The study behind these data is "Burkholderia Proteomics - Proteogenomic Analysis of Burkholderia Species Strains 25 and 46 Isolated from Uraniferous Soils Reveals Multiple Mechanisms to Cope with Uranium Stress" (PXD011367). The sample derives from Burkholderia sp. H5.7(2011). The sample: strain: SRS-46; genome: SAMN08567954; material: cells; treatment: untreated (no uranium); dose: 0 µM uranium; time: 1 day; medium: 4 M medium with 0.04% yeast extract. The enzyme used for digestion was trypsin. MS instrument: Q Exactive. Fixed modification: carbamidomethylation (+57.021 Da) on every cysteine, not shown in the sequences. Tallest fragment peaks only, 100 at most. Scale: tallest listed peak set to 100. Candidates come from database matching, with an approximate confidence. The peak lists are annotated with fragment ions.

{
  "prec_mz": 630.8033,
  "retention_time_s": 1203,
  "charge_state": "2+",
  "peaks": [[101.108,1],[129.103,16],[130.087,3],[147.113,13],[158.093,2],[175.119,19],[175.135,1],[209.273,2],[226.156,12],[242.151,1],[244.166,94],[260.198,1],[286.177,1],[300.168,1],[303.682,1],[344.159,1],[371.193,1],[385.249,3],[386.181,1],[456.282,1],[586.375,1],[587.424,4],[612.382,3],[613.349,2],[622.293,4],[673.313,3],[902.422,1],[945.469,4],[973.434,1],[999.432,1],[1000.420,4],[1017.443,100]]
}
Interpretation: no confident match